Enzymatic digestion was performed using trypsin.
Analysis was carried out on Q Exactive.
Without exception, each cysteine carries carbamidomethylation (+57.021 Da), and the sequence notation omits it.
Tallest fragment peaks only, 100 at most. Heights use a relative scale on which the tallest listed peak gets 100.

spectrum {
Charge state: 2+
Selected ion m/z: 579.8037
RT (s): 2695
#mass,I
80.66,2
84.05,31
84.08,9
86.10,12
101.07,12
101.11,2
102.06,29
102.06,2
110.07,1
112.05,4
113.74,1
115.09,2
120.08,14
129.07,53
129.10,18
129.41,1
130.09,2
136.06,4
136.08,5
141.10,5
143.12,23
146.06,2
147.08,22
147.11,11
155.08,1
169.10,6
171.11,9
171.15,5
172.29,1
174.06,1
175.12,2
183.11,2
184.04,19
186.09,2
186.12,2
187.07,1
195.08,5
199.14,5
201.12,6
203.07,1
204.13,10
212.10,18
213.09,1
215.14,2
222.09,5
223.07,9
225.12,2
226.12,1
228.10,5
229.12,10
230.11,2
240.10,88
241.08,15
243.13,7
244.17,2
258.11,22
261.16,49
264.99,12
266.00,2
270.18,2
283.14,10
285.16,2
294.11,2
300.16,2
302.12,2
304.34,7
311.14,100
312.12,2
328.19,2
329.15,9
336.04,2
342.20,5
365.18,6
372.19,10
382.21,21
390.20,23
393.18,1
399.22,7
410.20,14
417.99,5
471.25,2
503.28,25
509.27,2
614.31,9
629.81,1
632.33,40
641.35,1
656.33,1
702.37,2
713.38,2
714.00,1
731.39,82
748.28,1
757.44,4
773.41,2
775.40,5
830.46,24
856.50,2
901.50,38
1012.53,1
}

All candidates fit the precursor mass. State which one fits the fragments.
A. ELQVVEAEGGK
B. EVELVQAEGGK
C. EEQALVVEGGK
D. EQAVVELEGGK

D.

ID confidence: 99%
Peak annotations: 311.14 is b3-H2O+, 240.10 is b2-H2O+, 731.39 is y7+, 261.16 is y3+, 632.33 is y6+, 901.50 is y9+, 84.05 is E-H2O immonium, 102.06 is a1+, 503.28 is y5+, 830.46 is y8+, 390.20 is y4+, 143.12 is internal-AV-CO, 258.11 is b2+, 129.10 is y1-H2O+, 241.08 is b2-NH3+, 410.20 is b4-H2O+, 86.10 is L/I immonium, 101.07 is Q immonium, 147.11 is y1+, 372.19 is y4-H2O+, 229.12 is internal-VE, 204.13 is y2+, 329.15 is b3+, 84.08 is K-NH3 immonium, 171.11 is internal-AV, 614.31 is y6-H2O+, 243.13 is internal-EL, 399.22 is internal-AVVE, 201.12 is internal-VE-CO, 342.20 is internal-VEL, 199.14 is internal-VV, 171.15 is internal-VV-CO, 215.14 is internal-EL-CO, 270.18 is internal-AVV, 713.38 is y7-H2O+, 101.11 is K immonium, 300.16 is internal-LEG, 328.19 is internal-VVE, 312.12 is b3-NH3+, 230.11 is a2+, 130.09 is y1-NH3+, 509.27 is b5-H2O+, 225.12 is internal-EL-H2O, 186.12 is y2-H2O+, 471.25 is internal-VELE, 656.33 is b6+, 1012.53 is y10-NH3+, 187.07 is internal-EG